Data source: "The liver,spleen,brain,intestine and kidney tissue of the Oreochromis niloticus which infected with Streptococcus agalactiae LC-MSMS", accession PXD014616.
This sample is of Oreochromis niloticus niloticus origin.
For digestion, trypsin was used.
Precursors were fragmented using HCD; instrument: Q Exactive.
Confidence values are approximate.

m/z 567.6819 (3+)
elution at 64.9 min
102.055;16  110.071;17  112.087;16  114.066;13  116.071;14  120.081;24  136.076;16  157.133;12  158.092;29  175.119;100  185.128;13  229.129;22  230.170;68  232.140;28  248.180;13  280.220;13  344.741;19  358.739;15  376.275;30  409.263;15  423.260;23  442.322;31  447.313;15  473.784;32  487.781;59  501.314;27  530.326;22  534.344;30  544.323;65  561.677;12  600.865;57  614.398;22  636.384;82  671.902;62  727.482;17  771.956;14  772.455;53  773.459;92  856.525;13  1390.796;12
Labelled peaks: 175.119 y1, 501.314 y5, 614.398 y6, 727.482 y7, 856.525 y8, 358.739 b2²⁺, 423.260 b3²⁺, 487.781 b4²⁺, 544.323 b5²⁺, 600.865 b6²⁺, 636.384 b7²⁺, 671.902 b8²⁺, 158.092 y1-NH3, 229.129 y2-NH3, 561.677 precursor-H2O³⁺, 157.133 internal LA-CO, 185.128 internal LA, 102.055 imm E, 112.087 imm R-NH3, 230.170 tag ion
Call: [TMT6plex]-K[TMT6plex]EEELLAALAR
Probability correct: 99%
Other possibilities: none
Mods: a TMT 6/10/11-plex tag on the N-terminus and a TMT 6/10/11-plex tag on K1 | Chemical formula: C70[13C]8H135N17[15N]2O22 | Monoisotopic mass: 1700.0238 Da | Precursor mass error: +0.0 ppm | Matched intensity: 59% | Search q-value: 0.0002 | From protein: Myosin-9 (MYH9, A0A669EV78) | Species: Oreochromis niloticus | Neutral mass: 1700.024 Da